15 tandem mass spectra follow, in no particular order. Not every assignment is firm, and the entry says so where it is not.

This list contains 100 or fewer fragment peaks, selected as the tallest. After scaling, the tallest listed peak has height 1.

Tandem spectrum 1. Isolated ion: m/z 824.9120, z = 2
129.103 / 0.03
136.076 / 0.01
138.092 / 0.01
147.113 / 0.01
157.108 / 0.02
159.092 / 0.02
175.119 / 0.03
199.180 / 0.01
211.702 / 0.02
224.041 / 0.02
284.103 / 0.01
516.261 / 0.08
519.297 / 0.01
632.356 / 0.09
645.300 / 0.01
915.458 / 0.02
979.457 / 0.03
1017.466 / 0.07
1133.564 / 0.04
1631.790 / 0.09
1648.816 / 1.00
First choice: RMLDETGVDGVMIGR
Conf.: 90%
Lower-ranked matches: none close
Calculated mass: 1647.8073 Da
Cleavages seen: 4 of 14
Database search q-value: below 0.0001
Species: Bacillus subtilis
Neutral mass: 1647.809 Da
Annotation: 175.119 (y1 +R), 632.356 (y6), 1133.564 (y11), 516.261 (b4), 645.300 (b5 +E), 1017.466 (b9), 157.108 (y1-H2O), 1648.816 (precursor)

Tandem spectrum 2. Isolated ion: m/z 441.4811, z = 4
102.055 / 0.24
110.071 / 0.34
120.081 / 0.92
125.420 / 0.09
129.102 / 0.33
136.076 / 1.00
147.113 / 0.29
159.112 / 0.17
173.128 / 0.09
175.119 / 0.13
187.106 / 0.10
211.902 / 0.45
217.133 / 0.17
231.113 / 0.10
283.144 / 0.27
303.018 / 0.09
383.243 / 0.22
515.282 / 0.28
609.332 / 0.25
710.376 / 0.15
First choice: KGITDVEFYTPEHVK
Conf.: 90%
Lower-ranked matches: none close
Calculated mass: 1761.8938 Da
Cleavages seen: 5 of 14
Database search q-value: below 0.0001
Species: Bacillus subtilis
Neutral mass: 1761.895 Da
Annotation: 147.113 (y1 +K), 383.243 (y3 +HV), 609.332 (y5 +PE), 710.376 (y6 +T), 515.282 (b5), 129.102 (y1-H2O), 102.055 (E immonium), 110.071 (H immonium), 120.081 (F immonium), 136.076 (Y immonium)

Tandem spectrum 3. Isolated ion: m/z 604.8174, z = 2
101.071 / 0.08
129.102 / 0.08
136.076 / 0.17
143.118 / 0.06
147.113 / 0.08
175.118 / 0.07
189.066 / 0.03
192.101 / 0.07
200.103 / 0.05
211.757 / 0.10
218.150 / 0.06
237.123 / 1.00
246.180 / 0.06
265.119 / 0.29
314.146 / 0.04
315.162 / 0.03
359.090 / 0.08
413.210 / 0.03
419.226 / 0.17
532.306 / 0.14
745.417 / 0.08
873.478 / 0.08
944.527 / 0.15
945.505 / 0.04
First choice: TYAQNVISNAK
Conf.: 99%
Lower-ranked matches: none close
Calculated mass: 1207.6197 Da
Cleavages seen: 7 of 10
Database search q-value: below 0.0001
Species: Bacillus subtilis
Neutral mass: 1207.620 Da
Annotation: 147.113 (y1 +K), 218.150 (y2 +A), 419.226 (y4 +SN), 532.306 (y5 +I), 745.417 (y7 +NV), 873.478 (y8 +Q), 944.527 (y9 +A), 265.119 (b2 +TY), 129.102 (y1-H2O), 315.162 (y3-NH3), 237.123 (a2), 200.103 (internal AQ), 314.146 (internal AQN), 101.071 (Q immonium), 136.076 (Y immonium)

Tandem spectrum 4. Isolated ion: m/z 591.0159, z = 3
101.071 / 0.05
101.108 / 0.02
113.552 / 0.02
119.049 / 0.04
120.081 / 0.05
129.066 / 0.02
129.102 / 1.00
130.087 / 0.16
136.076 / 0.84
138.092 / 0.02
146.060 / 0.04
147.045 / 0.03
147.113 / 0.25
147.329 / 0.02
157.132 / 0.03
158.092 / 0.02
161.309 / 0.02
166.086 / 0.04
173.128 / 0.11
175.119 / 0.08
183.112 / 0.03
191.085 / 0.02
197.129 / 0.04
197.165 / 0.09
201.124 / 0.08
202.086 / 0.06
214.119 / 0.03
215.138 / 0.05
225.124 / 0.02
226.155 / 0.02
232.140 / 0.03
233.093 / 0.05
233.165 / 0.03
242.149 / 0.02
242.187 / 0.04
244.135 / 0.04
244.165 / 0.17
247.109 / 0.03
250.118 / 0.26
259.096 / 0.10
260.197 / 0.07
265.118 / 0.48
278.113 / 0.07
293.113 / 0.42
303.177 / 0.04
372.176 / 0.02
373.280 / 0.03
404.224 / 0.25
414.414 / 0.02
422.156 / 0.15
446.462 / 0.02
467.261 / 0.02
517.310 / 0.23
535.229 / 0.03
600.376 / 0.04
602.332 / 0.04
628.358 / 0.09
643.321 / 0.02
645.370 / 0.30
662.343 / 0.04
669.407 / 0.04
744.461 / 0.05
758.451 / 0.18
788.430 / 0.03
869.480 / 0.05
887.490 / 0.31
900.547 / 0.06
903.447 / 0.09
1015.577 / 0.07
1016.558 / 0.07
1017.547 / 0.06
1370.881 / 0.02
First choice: IQTESKSITKPALNLK
Conf.: 45%
Lower-ranked matches: IQTESKSITKPALNIK - 45%
Mass alone cannot separate the I and L versions.
Neutral mass: 1770.026 Da
Annotation, assuming the first: 147.113 (y1 +K), 260.197 (y2 +L), 244.165 (y4²⁺ +LN), 242.149 (b2 +IQ), 887.490 (b8), 129.102 (y1-H2O), 130.087 (y1-NH3), 242.187 (y2-H2O), 225.124 (b2-NH3), 869.480 (b8-H2O), 101.071 (Q immonium), 101.108 (K immonium)

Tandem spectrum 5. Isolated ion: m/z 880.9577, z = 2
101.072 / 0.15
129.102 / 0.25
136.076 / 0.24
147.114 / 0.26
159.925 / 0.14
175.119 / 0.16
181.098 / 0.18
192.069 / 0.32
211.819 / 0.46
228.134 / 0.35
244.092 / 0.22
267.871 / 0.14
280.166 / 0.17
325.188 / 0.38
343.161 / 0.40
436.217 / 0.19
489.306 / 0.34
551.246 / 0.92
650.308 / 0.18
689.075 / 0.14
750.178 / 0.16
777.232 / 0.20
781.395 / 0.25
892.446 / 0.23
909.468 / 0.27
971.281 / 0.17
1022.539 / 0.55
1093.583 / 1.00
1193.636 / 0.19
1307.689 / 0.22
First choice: EPVQDVAIQYEGTIAK
Conf.: 90%
Lower-ranked matches: none close
Calculated mass: 1759.8992 Da
Cleavages seen: 7 of 15
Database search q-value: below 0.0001
Species: Bacillus subtilis
Neutral mass: 1759.901 Da
Annotation: 147.114 (y1 +K), 489.306 (y5), 781.395 (y7 +YE), 909.468 (y8 +Q), 1022.539 (y9 +I), 1093.583 (y10 +A), 1307.689 (y12 +DV), 129.102 (y1-H2O), 892.446 (y8-NH3), 436.217 (b4-H2O), 551.246 (b5-H2O), 650.308 (b6-H2O), 228.134 (internal VQ), 244.092 (internal QD), 325.188 (internal PVQ), 343.161 (internal VQD), 101.072 (Q immonium), 136.076 (Y immonium)

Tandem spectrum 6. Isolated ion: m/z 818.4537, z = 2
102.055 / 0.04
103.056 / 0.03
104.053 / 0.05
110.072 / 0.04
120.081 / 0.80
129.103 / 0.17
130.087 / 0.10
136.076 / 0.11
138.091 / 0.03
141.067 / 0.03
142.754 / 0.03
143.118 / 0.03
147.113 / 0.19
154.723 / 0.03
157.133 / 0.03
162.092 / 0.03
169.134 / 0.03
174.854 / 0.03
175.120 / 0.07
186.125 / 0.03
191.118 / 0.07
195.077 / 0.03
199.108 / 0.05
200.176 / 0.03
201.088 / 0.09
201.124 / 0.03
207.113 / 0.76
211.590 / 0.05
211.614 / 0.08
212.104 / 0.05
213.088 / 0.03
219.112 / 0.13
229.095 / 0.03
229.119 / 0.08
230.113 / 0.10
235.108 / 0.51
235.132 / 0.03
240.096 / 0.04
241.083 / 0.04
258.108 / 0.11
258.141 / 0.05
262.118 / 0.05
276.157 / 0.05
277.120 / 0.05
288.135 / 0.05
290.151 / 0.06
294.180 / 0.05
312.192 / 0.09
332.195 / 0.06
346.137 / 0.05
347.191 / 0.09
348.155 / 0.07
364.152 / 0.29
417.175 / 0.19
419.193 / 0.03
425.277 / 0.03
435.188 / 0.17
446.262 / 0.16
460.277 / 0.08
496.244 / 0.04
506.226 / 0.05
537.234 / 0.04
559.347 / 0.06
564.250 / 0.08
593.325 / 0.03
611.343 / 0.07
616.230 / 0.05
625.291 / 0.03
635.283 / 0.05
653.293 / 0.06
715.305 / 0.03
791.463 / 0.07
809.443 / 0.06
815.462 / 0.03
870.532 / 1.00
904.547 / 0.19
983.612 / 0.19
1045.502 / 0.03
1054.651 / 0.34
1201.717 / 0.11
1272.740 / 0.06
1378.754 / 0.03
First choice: SFEAFAIPTIIGEIK
Conf.: 98%
Lower-ranked matches: none close
Calculated mass: 1634.8920 Da
Cleavages seen: 9 of 14
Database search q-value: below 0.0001
Species: Bacillus subtilis
Neutral mass: 1634.893 Da
Annotation: 147.113 (y1 +K), 446.262 (y4 +GEI), 559.347 (y5 +I), 870.532 (y8 +PTI), 983.612 (y9 +I), 1054.651 (y10 +A), 1201.717 (y11 +F), 1272.740 (y12 +A), 235.108 (b2 +SF), 364.152 (b3 +E), 435.188 (b4 +A), 653.293 (b6 +FA), 129.103 (y1-H2O), 130.087 (y1-NH3), 346.137 (b3-H2O), 417.175 (b4-H2O), 564.250 (b5-H2O), 635.283 (b6-H2O), 207.113 (a2), 809.443 (precursor-H2O²⁺), 191.118 (internal AF-CO), 199.108 (internal PT), 201.088 (internal EA), 219.112 (internal AF), 277.120 (internal FE), 290.151 (internal AFA), 294.180 (internal IPT-H2O), 312.192 (internal IPT), 332.195 (internal FAI), 348.155 (internal FEA), 419.193 (internal EAFA), 425.277 (internal IPTI), 611.343 (internal PTIIGE), 102.055 (E immonium), 120.081 (F immonium)

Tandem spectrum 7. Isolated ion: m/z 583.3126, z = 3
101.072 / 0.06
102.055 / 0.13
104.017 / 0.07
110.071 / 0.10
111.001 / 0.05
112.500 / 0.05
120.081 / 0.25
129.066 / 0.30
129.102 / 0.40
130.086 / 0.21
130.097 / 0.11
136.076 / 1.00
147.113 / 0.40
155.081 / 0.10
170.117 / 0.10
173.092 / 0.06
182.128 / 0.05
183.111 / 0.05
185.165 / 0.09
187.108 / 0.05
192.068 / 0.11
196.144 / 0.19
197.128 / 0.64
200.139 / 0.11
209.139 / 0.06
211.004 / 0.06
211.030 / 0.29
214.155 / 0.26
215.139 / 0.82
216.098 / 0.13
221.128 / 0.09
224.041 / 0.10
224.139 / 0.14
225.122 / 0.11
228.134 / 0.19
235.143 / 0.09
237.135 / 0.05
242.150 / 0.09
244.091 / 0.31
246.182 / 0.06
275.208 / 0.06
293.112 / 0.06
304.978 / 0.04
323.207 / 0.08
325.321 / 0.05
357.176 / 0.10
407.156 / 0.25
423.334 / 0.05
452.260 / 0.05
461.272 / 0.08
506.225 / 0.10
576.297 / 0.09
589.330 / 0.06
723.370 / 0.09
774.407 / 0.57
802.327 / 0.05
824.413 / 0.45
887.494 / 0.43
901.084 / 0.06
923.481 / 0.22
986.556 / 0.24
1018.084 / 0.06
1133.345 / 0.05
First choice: EILNEYVIGQDQAKK
Conf.: 90%
Lower-ranked matches: none close
Calculated mass: 1746.9152 Da
Cleavages seen: 6 of 14
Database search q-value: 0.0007
Species: Bacillus subtilis
Neutral mass: 1746.916 Da
Annotation: 147.113 (y1 +K), 275.208 (y2 +K), 589.330 (y5 +DQA), 774.407 (y7 +GQ), 887.494 (y8 +I), 986.556 (y9 +V), 129.102 (y1-H2O), 130.086 (y1-NH3), 225.122 (b2-H2O), 102.055 (a1), 215.139 (a2), 357.176 (internal LNE), 407.156 (internal NEY), 506.225 (internal NEYV), 101.072 (Q immonium), 136.076 (Y immonium)

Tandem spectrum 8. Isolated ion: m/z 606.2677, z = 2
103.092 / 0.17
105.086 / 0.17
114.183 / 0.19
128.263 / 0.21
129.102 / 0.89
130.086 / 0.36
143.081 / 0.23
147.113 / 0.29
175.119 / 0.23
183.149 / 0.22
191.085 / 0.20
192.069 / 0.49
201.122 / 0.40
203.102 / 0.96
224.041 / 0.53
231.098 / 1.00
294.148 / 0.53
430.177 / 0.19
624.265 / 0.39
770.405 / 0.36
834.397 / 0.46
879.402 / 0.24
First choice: TEM[Oxidation]PISQDM[Oxidation]K
Conf.: 99%
Lower-ranked matches: none close
Calculated mass: 1210.5210 Da
Cleavages seen: 5 of 9
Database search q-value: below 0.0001
Species: Bacillus subtilis
Neutral mass: 1210.521 Da
Annotation: 147.113 (y1 +K), 294.148 (y2 +M[Oxidation]), 624.265 (y5 +SQD), 834.397 (y7 +PI), 231.098 (b2 +TE), 129.102 (y1-H2O), 130.086 (y1-NH3), 770.405 (y7-CH4SO), 203.102 (a2), 201.122 (internal IS)

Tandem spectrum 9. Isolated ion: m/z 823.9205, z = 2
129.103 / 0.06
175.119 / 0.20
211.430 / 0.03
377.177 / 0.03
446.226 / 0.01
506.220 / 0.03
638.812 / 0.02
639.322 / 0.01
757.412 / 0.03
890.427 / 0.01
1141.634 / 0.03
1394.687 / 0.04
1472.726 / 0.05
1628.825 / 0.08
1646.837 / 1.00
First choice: KIEGITDLRDESDR
Conf.: 90%
Lower-ranked matches: none close
Calculated mass: 1645.8271 Da
Cleavages seen: 5 of 13
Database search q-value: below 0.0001
Species: Bacillus subtilis
Neutral mass: 1645.826 Da
Annotation: 175.119 (y1 +R), 377.177 (y3 +SD), 506.220 (y4 +E), 890.427 (y7 +LRD), 638.812 (y11²⁺), 757.412 (b7), 1141.634 (b10 +LRD), 1472.726 (b13 +ESD), 1646.837 (precursor)

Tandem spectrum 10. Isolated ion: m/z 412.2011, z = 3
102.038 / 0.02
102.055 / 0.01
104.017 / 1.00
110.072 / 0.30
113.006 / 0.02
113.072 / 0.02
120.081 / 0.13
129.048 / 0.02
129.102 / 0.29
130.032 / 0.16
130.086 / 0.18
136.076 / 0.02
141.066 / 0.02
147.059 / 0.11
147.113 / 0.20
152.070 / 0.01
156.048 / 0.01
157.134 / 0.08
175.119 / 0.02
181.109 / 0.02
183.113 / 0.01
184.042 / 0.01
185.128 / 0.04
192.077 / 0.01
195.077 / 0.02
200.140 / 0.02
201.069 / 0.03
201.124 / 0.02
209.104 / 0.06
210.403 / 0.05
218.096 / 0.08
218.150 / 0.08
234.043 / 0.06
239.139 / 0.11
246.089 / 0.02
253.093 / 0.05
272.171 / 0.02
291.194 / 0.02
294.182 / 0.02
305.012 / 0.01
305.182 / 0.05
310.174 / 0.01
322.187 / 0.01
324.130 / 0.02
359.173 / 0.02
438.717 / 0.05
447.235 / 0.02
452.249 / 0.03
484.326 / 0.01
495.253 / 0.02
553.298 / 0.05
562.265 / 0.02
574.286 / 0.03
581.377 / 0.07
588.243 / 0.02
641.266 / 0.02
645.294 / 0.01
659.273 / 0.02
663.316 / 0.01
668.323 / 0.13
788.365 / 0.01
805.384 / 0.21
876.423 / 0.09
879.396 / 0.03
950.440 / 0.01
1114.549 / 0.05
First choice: C[+71.0371]ALAHDTFSAK
Conf.: 90%
Lower-ranked matches: none close
Species: Bacillus subtilis
Neutral mass: 1233.581 Da
Annotation: 147.113 (y1 +K), 218.150 (y2 +A), 305.182 (y3 +S), 452.249 (y4 +F), 553.298 (y5 +T), 668.323 (y6 +D), 805.384 (y7 +H), 876.423 (y8 +A), 438.717 (y8²⁺), 495.253 (y9²⁺ +L), 246.089 (b2 +C[+71.0371]A), 359.173 (b3 +L), 129.102 (y1-H2O), 130.086 (y1-NH3), 200.140 (y2-H2O), 201.124 (y2-NH3), 788.365 (y7-NH3), 147.059 (a1), 218.096 (a2), 157.134 (internal AL-CO), 181.109 (internal AH-CO), 185.128 (internal AL), 209.104 (internal AH), 253.093 (internal HD), 322.187 (internal LAH), 324.130 (internal AHD), 110.072 (H immonium), 120.081 (F immonium)

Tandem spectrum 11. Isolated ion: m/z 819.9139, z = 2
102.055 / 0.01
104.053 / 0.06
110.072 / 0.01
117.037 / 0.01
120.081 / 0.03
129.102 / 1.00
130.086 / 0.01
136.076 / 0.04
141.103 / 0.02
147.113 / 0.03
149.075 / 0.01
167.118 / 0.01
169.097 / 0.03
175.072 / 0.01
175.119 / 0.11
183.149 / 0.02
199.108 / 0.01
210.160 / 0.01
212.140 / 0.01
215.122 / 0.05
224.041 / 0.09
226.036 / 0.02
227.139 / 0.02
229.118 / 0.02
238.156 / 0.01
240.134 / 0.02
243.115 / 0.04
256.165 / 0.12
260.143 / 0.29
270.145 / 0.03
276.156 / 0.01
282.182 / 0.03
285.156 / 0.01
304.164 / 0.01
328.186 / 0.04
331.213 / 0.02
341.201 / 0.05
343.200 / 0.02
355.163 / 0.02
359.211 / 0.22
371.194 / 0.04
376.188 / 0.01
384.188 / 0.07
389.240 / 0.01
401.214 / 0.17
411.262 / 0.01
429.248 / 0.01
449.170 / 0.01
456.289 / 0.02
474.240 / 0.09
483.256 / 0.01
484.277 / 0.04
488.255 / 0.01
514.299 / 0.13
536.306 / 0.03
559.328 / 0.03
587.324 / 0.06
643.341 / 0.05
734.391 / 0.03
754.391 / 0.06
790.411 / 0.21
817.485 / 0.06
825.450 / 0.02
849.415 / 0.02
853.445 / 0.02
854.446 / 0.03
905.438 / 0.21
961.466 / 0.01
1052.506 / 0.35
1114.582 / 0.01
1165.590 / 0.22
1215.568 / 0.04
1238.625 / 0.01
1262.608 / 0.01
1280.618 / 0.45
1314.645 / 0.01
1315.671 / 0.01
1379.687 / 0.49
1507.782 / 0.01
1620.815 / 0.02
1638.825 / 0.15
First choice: MKVDLFDFELPER
Conf.: 99%
Lower-ranked matches: none close
Calculated mass: 1637.8123 Da
Cleavages seen: 12 of 12
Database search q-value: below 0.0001
Species: Bacillus subtilis
Neutral mass: 1637.813 Da
Annotation: 175.119 (y1 +R), 304.164 (y2 +E), 401.214 (y3 +P), 514.299 (y4 +L), 643.341 (y5 +E), 790.411 (y6 +F), 905.438 (y7 +D), 1052.506 (y8 +F), 1165.590 (y9 +L), 1280.618 (y10 +D), 1379.687 (y11 +V), 1507.782 (y12 +K), 754.391 (y12²⁺), 260.143 (b2 +MK), 359.211 (b3 +V), 474.240 (b4 +D), 587.324 (b5 +L), 734.391 (b6 +F), 849.415 (b7 +D), 1238.625 (b10 +FEL), 384.188 (y3-NH3), 1262.608 (y10-H2O), 243.115 (b2-NH3), 341.201 (b3-H2O), 331.213 (a3), 559.328 (a5), 1638.825 (precursor), 229.118 (internal DL), 328.186 (internal VDL), 343.200 (internal KVD), 376.188 (internal DLF), 102.055 (E immonium), 104.053 (M immonium), 120.081 (F immonium)

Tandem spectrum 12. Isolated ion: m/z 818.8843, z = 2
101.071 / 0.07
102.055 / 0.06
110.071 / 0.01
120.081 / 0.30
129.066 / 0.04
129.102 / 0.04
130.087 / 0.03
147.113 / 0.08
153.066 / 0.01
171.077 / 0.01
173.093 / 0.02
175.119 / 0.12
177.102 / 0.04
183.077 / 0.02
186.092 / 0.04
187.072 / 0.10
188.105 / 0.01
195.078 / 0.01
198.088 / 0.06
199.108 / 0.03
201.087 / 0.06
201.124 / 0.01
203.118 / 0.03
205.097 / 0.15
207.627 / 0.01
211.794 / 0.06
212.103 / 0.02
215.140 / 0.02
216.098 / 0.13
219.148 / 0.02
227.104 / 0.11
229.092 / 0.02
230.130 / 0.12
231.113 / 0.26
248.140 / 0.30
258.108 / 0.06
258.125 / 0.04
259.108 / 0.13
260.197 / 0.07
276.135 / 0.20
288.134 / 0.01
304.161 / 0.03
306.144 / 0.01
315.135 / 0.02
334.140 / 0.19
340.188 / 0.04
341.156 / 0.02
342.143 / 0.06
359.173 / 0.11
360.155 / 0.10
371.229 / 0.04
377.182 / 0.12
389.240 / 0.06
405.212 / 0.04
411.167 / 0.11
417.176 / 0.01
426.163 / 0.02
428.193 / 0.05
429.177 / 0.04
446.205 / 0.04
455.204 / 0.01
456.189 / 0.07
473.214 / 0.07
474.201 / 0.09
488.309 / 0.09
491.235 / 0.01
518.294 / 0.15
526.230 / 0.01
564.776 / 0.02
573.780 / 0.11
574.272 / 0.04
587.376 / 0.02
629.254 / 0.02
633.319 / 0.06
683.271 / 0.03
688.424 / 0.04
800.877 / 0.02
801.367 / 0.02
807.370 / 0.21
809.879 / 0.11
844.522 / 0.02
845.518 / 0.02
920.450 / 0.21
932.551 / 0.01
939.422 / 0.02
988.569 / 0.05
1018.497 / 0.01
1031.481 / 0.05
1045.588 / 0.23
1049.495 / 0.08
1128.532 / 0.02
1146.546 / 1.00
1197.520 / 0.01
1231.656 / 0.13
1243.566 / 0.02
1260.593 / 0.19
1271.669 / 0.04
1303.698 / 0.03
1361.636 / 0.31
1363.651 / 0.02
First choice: QFTNPELC[+71.0371]DITER
Conf.: 90%
Lower-ranked matches: none close
Species: Bacillus subtilis
Neutral mass: 1635.754 Da
Annotation: 175.119 (y1 +R), 304.161 (y2 +E), 405.212 (y3 +T), 518.294 (y4 +I), 633.319 (y5 +D), 807.370 (y6 +C[+71.0371]), 920.450 (y7 +L), 1049.495 (y8 +E), 1146.546 (y9 +P), 573.780 (y9²⁺), 1260.593 (y10 +N), 1361.636 (y11 +T), 276.135 (b2 +QF), 377.182 (b3 +T), 1031.481 (y8-H2O), 1128.532 (y9-H2O), 564.776 (y9-H2O²⁺), 1243.566 (y10-NH3), 258.125 (b2-H2O), 259.108 (b2-NH3), 359.173 (b3-H2O), 360.155 (b3-NH3), 473.214 (b4-H2O), 474.201 (b4-NH3), 101.071 (a1), 248.140 (a2), 809.879 (precursor-H2O²⁺), 188.105 (internal TN-CO), 198.088 (internal TN-H2O), 199.108 (internal PE-CO), 212.103 (internal NP), 215.140 (internal IT), 216.098 (internal TN), 227.104 (internal PE), 340.188 (internal PEL), 102.055 (E immonium), 120.081 (F immonium)

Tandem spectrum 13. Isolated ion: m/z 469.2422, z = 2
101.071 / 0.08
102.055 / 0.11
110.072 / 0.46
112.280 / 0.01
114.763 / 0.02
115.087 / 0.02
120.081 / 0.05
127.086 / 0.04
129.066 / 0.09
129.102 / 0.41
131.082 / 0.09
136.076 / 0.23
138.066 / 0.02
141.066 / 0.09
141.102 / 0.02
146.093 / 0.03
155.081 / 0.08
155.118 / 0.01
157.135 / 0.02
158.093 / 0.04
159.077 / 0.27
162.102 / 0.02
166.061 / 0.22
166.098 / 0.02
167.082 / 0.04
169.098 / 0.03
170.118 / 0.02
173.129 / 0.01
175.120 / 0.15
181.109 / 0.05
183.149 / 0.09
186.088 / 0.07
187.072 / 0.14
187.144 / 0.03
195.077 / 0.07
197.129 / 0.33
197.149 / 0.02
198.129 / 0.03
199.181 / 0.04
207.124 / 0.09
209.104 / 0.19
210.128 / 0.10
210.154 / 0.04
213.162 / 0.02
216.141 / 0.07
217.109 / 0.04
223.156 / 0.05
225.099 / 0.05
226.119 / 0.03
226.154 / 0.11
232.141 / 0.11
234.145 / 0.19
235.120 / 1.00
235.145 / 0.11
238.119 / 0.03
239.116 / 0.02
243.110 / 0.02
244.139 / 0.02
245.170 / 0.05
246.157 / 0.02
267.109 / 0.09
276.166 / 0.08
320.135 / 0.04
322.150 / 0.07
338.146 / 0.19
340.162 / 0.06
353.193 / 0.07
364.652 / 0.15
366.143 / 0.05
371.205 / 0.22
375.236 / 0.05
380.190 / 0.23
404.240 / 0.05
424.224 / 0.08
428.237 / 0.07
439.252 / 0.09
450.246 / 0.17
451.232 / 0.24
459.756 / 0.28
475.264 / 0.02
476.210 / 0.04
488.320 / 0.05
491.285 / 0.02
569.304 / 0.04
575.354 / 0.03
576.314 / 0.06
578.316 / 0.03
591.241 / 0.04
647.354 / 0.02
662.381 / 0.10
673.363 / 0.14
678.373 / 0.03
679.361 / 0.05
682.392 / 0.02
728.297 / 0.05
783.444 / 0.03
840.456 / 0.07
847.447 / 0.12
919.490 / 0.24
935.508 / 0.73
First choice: QM[Oxidation]SSLVTR
Conf.: 90%
Lower-ranked matches: none close
Calculated mass: 936.4699 Da
Cleavages seen: 6 of 7
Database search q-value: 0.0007
Species: Bacillus subtilis
Neutral mass: 936.470 Da
Annotation: 175.120 (y1 +R), 276.166 (y2 +T), 375.236 (y3 +V), 488.320 (y4 +L), 575.354 (y5 +S), 662.381 (y6 +S), 158.093 (y1-NH3), 101.071 (a1)

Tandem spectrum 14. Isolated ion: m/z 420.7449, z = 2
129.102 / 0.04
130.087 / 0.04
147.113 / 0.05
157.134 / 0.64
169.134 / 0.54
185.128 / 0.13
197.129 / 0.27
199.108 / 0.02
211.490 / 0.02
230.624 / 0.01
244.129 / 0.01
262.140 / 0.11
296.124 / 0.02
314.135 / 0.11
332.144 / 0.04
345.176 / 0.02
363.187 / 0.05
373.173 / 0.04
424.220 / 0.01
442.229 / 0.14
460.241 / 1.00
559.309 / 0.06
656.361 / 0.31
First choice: ALPVPTDK
Conf.: 99%
Lower-ranked matches: none close
Calculated mass: 839.4753 Da
Cleavages seen: 6 of 7
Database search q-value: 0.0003
Neutral mass: 839.475 Da
Annotation: 147.113 (y1 +K), 262.140 (y2 +D), 363.187 (y3 +T), 460.241 (y4 +P), 230.624 (y4²⁺), 559.309 (y5 +V), 656.361 (y6 +P), 185.128 (b2 +AL), 129.102 (y1-H2O), 130.087 (y1-NH3), 244.129 (y2-H2O), 345.176 (y3-H2O), 442.229 (y4-H2O), 157.134 (a2), 169.134 (internal PV-CO), 197.129 (internal PV), 199.108 (internal PT), 296.124 (internal PTD-H2O), 314.135 (internal PTD)

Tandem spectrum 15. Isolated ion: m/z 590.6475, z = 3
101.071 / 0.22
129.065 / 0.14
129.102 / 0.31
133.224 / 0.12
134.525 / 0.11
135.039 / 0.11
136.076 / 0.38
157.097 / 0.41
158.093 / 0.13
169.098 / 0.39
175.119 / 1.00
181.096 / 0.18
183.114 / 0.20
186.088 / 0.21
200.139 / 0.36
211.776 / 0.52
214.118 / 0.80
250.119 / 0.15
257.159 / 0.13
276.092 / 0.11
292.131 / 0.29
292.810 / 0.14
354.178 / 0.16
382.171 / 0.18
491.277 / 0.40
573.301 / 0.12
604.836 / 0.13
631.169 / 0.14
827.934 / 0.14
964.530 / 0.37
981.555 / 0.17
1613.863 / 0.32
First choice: VGGANYQVPVEVRPER
Conf.: 90%
Lower-ranked matches: none close
Calculated mass: 1768.9220 Da
Cleavages seen: 5 of 15
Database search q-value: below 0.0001
Species: Bacillus subtilis
Neutral mass: 1768.921 Da
Annotation: 175.119 (y1 +R), 981.555 (y8), 491.277 (y8²⁺), 604.836 (y10²⁺ +QV), 157.097 (b2 +VG), 214.118 (b3 +G), 158.093 (y1-NH3), 964.530 (y8-NH3), 382.171 (b5-NH3), 129.102 (a2), 129.065 (internal GA), 186.088 (internal AN), 292.131 (internal YQ), 101.071 (Q immonium), 136.076 (Y immonium)

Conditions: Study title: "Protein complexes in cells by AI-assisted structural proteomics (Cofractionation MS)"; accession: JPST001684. In terms of species, the sample is from Bacillus subtilis subsp. subtilis str. 168. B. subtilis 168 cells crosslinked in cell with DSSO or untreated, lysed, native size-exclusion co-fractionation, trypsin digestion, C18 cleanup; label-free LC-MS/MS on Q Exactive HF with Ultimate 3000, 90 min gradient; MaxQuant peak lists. Enzyme used for proteolysis: trypsin.